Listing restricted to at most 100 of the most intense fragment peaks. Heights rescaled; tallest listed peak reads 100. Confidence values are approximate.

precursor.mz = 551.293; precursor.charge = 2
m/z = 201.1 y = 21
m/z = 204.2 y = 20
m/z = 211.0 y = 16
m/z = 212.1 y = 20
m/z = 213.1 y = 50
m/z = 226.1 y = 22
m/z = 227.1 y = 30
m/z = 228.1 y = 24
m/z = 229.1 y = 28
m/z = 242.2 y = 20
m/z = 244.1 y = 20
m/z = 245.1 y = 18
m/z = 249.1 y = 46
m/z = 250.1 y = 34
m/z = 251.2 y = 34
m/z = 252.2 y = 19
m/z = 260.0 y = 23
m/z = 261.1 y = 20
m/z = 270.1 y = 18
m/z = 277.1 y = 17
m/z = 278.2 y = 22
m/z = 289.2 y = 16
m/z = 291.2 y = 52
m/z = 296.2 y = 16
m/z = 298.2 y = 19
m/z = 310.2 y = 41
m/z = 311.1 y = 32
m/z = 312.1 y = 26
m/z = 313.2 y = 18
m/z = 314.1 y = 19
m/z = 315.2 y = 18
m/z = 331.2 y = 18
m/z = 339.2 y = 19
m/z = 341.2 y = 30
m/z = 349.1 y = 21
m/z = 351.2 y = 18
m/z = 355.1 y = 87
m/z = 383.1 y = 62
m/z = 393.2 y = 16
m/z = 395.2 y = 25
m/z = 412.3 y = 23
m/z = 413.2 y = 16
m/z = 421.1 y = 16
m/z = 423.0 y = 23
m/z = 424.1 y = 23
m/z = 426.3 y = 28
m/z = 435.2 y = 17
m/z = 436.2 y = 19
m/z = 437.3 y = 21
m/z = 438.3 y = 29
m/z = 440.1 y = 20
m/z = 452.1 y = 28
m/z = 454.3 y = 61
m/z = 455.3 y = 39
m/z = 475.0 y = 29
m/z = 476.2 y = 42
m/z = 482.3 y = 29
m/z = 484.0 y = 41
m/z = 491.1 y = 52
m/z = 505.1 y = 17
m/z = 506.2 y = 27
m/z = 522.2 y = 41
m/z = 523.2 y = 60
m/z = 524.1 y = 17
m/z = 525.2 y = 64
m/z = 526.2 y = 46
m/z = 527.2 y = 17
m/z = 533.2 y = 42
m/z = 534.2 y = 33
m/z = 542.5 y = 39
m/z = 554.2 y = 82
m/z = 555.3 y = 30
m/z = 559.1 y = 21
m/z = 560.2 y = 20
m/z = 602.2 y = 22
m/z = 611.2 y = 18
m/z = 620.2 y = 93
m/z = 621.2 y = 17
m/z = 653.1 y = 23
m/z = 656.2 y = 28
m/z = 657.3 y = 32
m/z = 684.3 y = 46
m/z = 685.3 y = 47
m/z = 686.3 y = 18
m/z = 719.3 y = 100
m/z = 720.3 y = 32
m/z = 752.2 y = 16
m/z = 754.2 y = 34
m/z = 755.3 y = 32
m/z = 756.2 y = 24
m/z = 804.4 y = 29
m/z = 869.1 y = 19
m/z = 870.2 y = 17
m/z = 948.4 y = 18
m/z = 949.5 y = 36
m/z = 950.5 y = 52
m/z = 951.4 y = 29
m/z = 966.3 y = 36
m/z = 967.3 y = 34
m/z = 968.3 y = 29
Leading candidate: [-17.0265]-QSAIVESISGK, strong
Theoretical neutral mass: 1100.5714 Da
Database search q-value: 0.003
Protein: Uncharacterized protein YwfO (ywfO, P39651)
Position in protein: 389-399
Species: Bacillus subtilis
Measured neutral mass: 1100.571 Da
Interpreted peaks: 291.2 = y3 +SGK | 491.1 = y5 +SI | 620.2 = y6 +E | 719.3 = y7 +V | 270.1 = b3 +[-17.0265]-QSA | 383.1 = b4 +I | 611.2 = b6 +VE | 542.5 = parent-H2O++ | 621.2 = y6 13C | 720.3 = y7 13C

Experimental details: Sample organism: Bacillus subtilis subsp. subtilis NCIB 3610 = ATCC 6051 = DSM 10. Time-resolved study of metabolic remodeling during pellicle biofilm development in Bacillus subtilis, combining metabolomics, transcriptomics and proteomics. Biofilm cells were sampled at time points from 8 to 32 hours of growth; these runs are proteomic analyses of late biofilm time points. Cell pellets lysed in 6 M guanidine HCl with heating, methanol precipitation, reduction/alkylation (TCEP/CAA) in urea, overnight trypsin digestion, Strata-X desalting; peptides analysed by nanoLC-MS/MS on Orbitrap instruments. Recorded for this sample: strain: NCIB 3610; material: pellicle biofilm cells; time: 28 h. The proteins had been digested by trypsin. Peptides were fragmented with HCD. Fragment m/z values are accurate only to about 0.5.